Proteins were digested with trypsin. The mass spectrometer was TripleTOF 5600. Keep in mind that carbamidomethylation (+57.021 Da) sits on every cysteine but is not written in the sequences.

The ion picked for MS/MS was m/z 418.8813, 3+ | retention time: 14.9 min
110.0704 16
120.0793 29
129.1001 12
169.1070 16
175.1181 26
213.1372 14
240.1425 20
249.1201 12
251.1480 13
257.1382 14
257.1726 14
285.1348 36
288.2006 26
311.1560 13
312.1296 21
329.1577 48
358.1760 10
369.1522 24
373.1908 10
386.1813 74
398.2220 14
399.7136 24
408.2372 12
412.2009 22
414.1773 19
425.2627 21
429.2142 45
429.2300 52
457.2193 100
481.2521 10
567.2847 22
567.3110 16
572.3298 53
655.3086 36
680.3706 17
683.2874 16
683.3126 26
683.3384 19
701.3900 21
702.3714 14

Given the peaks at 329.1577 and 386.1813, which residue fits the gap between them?
The distance between the peaks is 57.0236, which fits the residue mass of glycine (G), 57.0215.

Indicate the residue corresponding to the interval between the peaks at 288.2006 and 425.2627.
For a gap of 137.0621, the match is histidine (H), with residue mass 137.0589.

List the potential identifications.
* RGDGAPEFHLR (prob. 99%)

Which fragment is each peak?
110.0704 is H immonium, 120.0793 is F immonium, 175.1181 is y1, 213.1372 is y3++, 257.1382 is FH-CO internal, 285.1348 is FH internal, 288.2006 is y2, 312.1296 is b3-NH3, 329.1577 is b3, 369.1522 is b4-NH3, 386.1813 is b4, 398.2220 is FHL internal, 399.7136 is y6++, 408.2372 is y3-NH3, 414.1773 is EFH internal, 425.2627 is y3, 457.2193 is b5, 572.3298 is y4, 683.3126 is b7

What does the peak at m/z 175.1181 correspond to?
The ion observed at m/z 175.1181 is y1. It represents the last residue (R), charge 1+.

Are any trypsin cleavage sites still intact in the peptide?
Cleavage was missed after R1, for a total of 1.

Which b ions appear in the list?
b3, b4, b5 and b7.